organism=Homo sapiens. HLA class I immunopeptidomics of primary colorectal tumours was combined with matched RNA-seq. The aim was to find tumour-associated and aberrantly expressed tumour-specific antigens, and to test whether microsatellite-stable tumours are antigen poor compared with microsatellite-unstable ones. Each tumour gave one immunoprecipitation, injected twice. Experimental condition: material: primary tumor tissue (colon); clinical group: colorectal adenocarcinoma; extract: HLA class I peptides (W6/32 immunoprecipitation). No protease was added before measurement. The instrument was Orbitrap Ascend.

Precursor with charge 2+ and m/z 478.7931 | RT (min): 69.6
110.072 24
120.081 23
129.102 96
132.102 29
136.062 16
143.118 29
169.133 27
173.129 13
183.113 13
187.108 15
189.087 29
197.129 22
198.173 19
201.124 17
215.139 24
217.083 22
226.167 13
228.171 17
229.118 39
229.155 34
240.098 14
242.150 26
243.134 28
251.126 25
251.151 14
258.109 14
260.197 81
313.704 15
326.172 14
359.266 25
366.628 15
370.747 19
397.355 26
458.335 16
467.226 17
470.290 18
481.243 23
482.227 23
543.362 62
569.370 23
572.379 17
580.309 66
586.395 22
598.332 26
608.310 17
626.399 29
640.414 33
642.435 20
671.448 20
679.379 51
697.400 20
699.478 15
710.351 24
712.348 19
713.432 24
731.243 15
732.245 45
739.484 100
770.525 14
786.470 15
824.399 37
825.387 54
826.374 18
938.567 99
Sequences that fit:
1. QEIQVVKL - 99%
Calculated mass: 955.5702 Da
Intensity explained: 22%
Bonds covered: 6 of 7
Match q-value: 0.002
Protein: Large ribosomal subunit protein bL19m (MRPL19, P49406)
Species: Homo sapiens
Residues the ladder does not order: Q1-E2
Identified fragments: 132.10 [y_1], 240.10 [b_2-H2O], 258.11 [b_2], 260.20 [y_2], 359.27 [y_3], 458.34 [y_4], 481.24 [b_4-H2O], 482.23 [b_4-NH3], 569.37 [y_5-NH3], 580.31 [b_5-H2O], 586.40 [y_5], 679.38 [b_6-H2O], 699.48 [y_6]